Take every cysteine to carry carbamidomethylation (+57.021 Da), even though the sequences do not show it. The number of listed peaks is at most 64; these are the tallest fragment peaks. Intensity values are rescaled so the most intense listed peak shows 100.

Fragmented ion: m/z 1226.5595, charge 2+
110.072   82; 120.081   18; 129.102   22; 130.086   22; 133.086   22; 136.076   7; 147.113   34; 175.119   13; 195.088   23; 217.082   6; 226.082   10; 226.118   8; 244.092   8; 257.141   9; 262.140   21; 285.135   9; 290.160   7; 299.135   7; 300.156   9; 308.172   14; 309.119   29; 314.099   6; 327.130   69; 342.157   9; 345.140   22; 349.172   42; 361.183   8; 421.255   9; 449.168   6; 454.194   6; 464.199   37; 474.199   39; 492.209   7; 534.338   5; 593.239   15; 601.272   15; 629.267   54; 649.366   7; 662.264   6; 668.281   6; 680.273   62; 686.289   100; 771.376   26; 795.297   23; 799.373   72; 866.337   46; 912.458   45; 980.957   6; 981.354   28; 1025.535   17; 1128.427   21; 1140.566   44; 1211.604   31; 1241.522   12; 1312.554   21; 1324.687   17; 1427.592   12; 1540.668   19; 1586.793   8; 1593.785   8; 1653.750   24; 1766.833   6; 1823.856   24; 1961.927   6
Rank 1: [Formyl]-NTTFHGILLDALFDADSEDSDK - 90%
Chemical formula: C106H158N26O41
Calculated mass: 2451.1078 Da
Share of listed intensity explained: 88%
Bond coverage: 19 of 21
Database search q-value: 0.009
Order not shown by the fragments: N1-T2, F13-D14
Assigned peaks:
110.07  immonium H
120.08  immonium F
129.10  y1-H2O
130.09  y1-NH3
147.11  y1
195.09  int. HG
217.08  int. SE
226.08  b2-H2O
244.09  b2
257.14  int. FH-CO
262.14  y2
285.14  int. FH
300.16  int. LDA
308.17  int. HGI
327.13  b3-H2O
342.16  int. FHG
345.14  b3
349.17  y3
421.26  int. HGIL
449.17  int. FDAD
464.20  y4
474.20  b4-H2O
492.21  b4
593.24  y5
601.27  a5
629.27  b5
662.26  y6-H2O
668.28  b6-H2O
680.27  y6
686.29  b6
771.38  a7
795.30  y7
799.37  b7
866.34  y8
912.46  b8
980.96  y18 2+
1025.54  b9
1128.43  y10
1140.57  b10
1211.60  b11
1241.52  y11
1312.55  y12
1324.69  b12
1427.59  y13
1540.67  y14
1586.79  b14
1653.75  y15
1766.83  y16
1823.86  y17

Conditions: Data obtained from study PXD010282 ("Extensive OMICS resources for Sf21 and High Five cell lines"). Species in the dataset: Spodoptera frugiperda and Trichoplusia ni. Conditions of this sample: strain: Sf21; material: cells; extract: tryptic peptides, high pH reversed-phase prefractionated; method: MaxQuant Andromeda peak list, HCD FTMS. The enzyme used for digestion was trypsin. Multiply charged fragments may be listed at their singly charged m/z, since the data were charge-deconvoluted.